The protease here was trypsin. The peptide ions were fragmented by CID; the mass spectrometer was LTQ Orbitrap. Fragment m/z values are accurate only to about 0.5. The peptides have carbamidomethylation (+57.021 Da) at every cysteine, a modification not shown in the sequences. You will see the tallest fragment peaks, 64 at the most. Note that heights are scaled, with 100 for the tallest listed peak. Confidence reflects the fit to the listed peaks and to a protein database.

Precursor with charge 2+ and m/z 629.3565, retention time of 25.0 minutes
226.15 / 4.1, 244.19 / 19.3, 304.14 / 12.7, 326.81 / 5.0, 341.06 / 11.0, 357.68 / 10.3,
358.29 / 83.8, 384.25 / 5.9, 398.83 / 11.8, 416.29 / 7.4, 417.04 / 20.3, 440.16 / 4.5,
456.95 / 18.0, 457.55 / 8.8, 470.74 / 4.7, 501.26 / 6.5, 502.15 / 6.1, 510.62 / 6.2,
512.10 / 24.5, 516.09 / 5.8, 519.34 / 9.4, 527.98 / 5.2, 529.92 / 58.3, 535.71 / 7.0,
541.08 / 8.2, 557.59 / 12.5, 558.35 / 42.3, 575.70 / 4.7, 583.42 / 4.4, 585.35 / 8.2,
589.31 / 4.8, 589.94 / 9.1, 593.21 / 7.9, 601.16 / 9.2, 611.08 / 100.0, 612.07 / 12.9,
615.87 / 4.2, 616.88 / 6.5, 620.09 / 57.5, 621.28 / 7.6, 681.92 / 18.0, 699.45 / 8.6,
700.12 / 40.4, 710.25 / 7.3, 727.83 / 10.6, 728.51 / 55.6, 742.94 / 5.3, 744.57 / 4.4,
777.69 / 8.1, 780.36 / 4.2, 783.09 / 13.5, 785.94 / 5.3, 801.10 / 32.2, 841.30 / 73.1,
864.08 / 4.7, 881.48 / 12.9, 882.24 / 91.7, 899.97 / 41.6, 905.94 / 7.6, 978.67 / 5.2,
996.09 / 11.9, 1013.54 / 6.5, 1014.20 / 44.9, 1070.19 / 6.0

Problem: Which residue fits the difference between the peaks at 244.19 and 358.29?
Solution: Observed 114.10, residue mass 114.04, matched to asparagine (N).

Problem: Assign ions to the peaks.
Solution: y_2 244.19, b_3 304.14, y_3-NH3 341.06, y_3 358.29, b_4-H2O 398.83, b_4 417.04, y_4-NH3 440.16, y_4 456.95, b_5-H2O 512.10, y_10-H2O++ 519.34, b_5 529.92, y_5-NH3 541.08, y_5 558.35, a_6 601.16, p-H2O++ 620.09, b_7 700.12, y_7-H2O 710.25, y_7 728.51, b_8 801.10, y_8 841.30, b_9-H2O 882.24, b_10 1014.20

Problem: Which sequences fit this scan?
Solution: SDTIIVATVNPK
Conf.: confident

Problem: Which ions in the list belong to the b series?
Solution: b3, b4, b5, b7, b8 and b10.